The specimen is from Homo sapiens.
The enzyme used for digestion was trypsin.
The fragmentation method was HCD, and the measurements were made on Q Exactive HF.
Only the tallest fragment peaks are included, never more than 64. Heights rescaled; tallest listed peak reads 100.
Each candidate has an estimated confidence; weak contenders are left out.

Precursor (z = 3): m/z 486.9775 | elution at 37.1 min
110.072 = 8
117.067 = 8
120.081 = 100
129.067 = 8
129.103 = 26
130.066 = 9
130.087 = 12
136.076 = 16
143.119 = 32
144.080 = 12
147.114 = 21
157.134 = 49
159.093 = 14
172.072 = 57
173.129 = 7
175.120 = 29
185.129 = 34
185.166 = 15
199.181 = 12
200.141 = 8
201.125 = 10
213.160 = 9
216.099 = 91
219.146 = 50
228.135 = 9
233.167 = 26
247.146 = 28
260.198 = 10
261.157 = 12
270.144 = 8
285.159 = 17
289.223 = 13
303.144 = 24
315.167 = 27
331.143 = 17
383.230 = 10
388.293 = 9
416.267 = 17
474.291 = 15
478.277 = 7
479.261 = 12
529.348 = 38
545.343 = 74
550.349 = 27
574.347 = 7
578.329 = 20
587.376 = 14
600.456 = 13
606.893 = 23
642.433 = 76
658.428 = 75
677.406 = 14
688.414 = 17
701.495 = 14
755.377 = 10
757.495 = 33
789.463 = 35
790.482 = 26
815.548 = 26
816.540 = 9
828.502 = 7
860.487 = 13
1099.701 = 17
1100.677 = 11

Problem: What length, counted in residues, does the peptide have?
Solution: 13 amino acid residues.

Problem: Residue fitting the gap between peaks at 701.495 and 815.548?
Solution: gap=114.053; residue=asparagine (N); residue mass=114.043

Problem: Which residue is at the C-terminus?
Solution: Lysine (K)

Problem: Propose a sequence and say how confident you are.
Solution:
1. VFIGNLNTLVVK(+14.02)K: 90%

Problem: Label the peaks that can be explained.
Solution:
imm. F: 120.081
y1-H2O: 129.103
y1-NH3: 130.087
y1: 147.114
a2: 219.146
b2: 247.146
int IGN: 285.159
y2: 289.223
y3: 388.293
y10^2: 550.349
y5: 600.456
y11^2: 606.893
y6: 701.495
y7: 815.548
y10: 1099.701